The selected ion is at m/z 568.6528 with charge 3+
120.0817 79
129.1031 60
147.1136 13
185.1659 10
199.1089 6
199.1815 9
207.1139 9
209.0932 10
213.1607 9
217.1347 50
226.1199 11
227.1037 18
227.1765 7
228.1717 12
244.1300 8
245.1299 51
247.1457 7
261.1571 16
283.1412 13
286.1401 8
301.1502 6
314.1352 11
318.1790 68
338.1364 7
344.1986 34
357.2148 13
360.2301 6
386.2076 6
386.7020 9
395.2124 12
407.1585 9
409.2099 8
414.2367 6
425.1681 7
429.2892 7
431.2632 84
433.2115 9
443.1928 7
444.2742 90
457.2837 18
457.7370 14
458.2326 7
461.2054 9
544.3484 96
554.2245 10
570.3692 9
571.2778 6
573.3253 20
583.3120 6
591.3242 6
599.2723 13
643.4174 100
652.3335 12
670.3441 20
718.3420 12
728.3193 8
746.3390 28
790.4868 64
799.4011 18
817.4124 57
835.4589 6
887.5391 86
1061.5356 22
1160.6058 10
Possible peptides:
1) VKEPESFPFVILGNK 99%
Modifications: none | Molecular formula: C81H126N18O22 | Calculated mass: 1702.9294 Da | Error: +4.2 ppm | Explained intensity: 84% | Cleavages seen: 12 of 14 | Protein: Ras-related protein Rab-9A (RAB9A, P51151) | Residues: 111-125 | Precursor neutral mass: 1702.937 Da | Residues whose order the peaks leave open: V1-K2, P4-E5
Peak assignments: imm F (120.0817), y(1)-H2O (129.1031), y(1) (147.1136), int VI-CO (185.1659), int EP-CO (199.1089), int IL-CO (199.1815), int EP-H2O (209.0932), int VI (213.1607), int FP-CO (217.1347), int EP (227.1037), int IL (227.1765), b(2) (228.1717), y(2)-NH3 (244.1300), int FP (245.1299), int FV (247.1457), y(2) (261.1571), y(3)-NH3 (301.1502), int PES (314.1352), y(3) (318.1790), int PFV (344.1986), b(3) (357.2148), int FVI (360.2301), b(7)^2 (409.2099), y(4)-NH3 (414.2367), y(4) (431.2632), y(8)^2 (444.2742), int PFVI (457.2837), b(8)^2 (457.7370), int PESF (461.2054), y(5) (544.3484), int PFVIL (570.3692), b(5) (583.3120), y(6) (643.4174), b(6)-H2O (652.3335), b(6) (670.3441), y(7) (790.4868), b(7)-H2O (799.4011), b(7) (817.4124), y(8) (887.5391), b(9) (1061.5356), b(10) (1160.6058)

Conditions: The sample derives from Homo sapiens. These are HCD spectra.